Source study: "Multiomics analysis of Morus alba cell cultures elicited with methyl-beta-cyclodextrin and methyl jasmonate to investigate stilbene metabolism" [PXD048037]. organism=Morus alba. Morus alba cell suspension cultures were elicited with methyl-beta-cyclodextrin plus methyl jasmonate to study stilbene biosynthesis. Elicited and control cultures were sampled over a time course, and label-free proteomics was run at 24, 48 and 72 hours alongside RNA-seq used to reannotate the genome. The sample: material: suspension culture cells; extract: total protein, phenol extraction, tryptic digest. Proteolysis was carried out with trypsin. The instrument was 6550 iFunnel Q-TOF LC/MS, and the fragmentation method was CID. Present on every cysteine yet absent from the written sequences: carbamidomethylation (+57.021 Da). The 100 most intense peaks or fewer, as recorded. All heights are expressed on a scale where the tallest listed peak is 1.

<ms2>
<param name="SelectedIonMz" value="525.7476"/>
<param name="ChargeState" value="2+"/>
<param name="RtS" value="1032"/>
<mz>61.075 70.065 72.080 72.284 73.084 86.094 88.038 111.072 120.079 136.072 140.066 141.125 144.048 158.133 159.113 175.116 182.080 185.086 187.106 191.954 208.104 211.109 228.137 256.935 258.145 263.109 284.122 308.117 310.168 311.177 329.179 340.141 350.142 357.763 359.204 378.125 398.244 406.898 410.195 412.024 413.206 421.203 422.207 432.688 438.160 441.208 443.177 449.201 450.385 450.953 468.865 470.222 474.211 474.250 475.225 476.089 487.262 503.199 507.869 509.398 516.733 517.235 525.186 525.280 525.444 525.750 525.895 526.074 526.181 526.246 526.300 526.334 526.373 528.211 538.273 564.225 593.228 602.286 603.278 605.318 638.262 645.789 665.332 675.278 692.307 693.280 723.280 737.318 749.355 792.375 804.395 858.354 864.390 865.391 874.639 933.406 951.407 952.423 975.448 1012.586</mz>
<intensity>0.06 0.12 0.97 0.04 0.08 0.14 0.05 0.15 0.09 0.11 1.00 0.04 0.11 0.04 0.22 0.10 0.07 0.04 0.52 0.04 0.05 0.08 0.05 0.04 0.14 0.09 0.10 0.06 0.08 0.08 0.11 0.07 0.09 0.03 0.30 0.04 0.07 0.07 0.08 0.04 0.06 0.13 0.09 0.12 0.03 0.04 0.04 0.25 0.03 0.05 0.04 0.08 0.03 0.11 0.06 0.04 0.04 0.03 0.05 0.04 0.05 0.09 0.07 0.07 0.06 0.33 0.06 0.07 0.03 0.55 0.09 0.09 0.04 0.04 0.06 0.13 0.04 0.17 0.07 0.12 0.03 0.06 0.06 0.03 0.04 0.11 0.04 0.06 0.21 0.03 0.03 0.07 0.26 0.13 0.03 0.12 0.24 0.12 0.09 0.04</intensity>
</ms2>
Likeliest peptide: VSDFDQPSR
Estimated confidence: 99%
Could also be: none
Monoisotopic mass: 1049.4778 Da | Error: +2.7 ppm
Assignments:
Imm-P 70.065
Imm-V 72.080
Imm-V M+1 73.084
Imm-D 88.038
Imm-F 120.079
a2 159.113
y1 175.116
b2 187.106
b3-H2O 284.122
y3 359.204
DFD internal 378.125
a4 421.203
y7²⁺ 432.688
b4 449.201
y4 487.262
prec-H2O²⁺ 516.733
prec-NH3²⁺ 517.235
b5 564.225
y5 602.286
y6 749.355
b8-H2O 858.354
y7 864.390
y7 M+1 865.391
y8-H2O 933.406
y8 951.407